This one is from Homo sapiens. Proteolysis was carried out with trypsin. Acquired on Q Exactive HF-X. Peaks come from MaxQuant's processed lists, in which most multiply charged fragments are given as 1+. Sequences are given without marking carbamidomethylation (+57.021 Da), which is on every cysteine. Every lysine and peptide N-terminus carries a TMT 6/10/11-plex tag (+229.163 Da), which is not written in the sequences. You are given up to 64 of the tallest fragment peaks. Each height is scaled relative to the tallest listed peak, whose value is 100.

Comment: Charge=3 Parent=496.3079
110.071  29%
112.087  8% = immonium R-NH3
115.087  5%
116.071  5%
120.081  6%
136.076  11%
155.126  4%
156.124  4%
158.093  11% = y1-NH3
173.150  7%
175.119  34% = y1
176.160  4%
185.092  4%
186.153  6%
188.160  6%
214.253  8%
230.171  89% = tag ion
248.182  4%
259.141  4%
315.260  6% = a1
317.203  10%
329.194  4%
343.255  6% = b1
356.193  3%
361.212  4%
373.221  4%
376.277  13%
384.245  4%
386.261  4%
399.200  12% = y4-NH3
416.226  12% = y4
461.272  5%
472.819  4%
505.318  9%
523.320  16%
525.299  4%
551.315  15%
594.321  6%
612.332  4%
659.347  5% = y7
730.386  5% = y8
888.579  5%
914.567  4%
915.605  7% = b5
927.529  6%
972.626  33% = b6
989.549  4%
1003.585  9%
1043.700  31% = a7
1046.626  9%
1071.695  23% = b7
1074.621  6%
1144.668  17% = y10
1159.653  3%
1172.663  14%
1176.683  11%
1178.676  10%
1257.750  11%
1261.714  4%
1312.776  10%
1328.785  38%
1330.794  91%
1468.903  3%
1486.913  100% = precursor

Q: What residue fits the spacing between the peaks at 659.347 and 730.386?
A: Gap 71.039: alanine (A), residue mass 71.037.

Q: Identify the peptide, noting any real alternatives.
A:
1) LGKASGVPSGR [very strong, 99%]

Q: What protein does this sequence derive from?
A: tRNA (guanine(26)-N(2))-dimethyltransferase (TRMT1, Q9NXH9), residues 359 to 369.

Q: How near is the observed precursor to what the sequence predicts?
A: The error is -1.0 ppm, given a calculated m/z of 496.3084.